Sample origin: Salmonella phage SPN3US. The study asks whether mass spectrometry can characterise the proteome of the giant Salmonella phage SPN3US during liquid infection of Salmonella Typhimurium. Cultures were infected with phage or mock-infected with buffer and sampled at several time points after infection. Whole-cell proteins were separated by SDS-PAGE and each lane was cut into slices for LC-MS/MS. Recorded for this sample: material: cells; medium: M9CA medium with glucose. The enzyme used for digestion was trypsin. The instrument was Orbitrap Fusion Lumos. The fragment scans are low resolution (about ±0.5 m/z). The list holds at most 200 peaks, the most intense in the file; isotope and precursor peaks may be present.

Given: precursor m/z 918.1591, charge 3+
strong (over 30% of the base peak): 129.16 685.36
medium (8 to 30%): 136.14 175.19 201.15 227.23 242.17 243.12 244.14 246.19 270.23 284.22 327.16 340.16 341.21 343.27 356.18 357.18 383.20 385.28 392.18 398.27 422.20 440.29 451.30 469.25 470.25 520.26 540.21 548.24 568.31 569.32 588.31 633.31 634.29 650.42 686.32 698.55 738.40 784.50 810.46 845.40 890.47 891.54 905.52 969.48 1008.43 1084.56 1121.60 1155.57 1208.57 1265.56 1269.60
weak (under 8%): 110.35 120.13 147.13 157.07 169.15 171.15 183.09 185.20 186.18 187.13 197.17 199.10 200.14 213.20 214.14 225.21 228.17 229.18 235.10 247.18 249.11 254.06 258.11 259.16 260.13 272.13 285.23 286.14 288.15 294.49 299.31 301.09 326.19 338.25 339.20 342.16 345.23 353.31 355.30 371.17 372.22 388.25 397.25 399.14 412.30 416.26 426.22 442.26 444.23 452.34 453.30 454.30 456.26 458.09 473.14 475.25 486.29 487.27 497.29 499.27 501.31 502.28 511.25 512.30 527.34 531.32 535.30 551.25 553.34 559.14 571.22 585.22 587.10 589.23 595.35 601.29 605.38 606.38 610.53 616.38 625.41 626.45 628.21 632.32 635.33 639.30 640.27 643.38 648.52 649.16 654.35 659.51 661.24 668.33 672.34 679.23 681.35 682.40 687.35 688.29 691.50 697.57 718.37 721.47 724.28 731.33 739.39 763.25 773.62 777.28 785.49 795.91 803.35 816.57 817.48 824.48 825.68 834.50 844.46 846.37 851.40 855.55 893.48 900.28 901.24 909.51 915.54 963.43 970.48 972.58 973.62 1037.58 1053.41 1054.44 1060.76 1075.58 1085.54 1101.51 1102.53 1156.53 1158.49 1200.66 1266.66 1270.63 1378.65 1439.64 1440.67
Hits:
1) LKDLYPELEVIGINADNAVPHYLR	secure, 99%
Formula: C126H198N32O37 | Precursor mass error: -1.5 ppm | Intensity explained: 28% | Backbone bonds with an ion: 18 of 23 | Observed mass: 2751.455 Da | Order not shown by the fragments: L1-K2, L4-Y5, P6-L8, G12-I13
Fragment matches:
m/z 136.14: Y immonium
m/z 175.19: y1
m/z 242.17: b2
m/z 270.23: y2-H2O
m/z 288.15: y2
m/z 339.20: b3-H2O
m/z 340.16: b3-NH3
m/z 343.27: y5++
m/z 357.18: b3
m/z 451.30: y3
m/z 588.31: y4
m/z 589.23: y4 13C
m/z 633.31: b5
m/z 634.29: b5 13C
m/z 685.36: y5
m/z 686.32: y5 13C
m/z 784.50: y6
m/z 785.49: y6 13C
m/z 855.55: y7
m/z 969.48: y8
m/z 970.48: y8 13C
m/z 972.58: b8
m/z 1084.56: y9
m/z 1085.54: y9 13C
m/z 1101.51: b9
m/z 1102.53: b9 13C
m/z 1155.57: y10
m/z 1156.53: y10 13C
m/z 1200.66: b10
m/z 1269.60: y11
m/z 1270.63: y11 13C
m/z 1439.64: y13
m/z 1440.67: y13 13C